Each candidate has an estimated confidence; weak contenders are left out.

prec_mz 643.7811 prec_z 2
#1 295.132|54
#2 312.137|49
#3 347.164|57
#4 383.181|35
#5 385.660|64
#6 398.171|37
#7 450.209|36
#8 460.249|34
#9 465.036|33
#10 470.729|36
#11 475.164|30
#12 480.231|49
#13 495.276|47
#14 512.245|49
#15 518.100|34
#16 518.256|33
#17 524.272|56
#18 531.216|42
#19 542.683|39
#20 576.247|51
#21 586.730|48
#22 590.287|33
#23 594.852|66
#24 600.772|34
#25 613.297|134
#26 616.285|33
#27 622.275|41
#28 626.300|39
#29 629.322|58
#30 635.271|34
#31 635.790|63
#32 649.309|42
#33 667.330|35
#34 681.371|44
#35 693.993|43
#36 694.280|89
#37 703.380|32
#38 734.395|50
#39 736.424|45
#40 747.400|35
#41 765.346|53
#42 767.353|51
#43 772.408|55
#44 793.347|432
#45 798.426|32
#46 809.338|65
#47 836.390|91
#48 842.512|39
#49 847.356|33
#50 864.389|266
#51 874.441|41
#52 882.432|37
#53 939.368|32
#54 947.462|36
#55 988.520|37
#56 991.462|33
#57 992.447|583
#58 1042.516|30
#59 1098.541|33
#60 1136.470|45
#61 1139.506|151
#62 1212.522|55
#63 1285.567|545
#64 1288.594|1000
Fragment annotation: y2 = 295.132; b5 = 531.216; parent-NH3^2+ = 635.271; b6 = 694.280; b7 = 793.347; a8 = 836.390; b8-NH3 = 847.356; b8 = 864.389; b9 = 992.447; b10 = 1139.506
Candidate: DSGRDYVAQFE
Reliability: secure
Modified residues: none; Precursor error: -7.6 ppm; Matched intensity: 31%; Bonds covered: 6 of 10; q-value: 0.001; Precursor neutral mass: 1285.548 Da; Specificity: one end was not made by the enzyme

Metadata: In terms of species, the sample is from Sus scrofa domesticus. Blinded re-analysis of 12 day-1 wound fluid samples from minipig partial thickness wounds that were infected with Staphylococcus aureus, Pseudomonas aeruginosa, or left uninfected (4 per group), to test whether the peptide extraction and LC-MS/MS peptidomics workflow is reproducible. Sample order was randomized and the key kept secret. Experimental condition: material: wound fluid from dressing; time: 24 hours post infection (day 1); extract: endogenous peptides (30 kDa filtrate). Protease used: trypsin. Data were collected on timsTOF HT.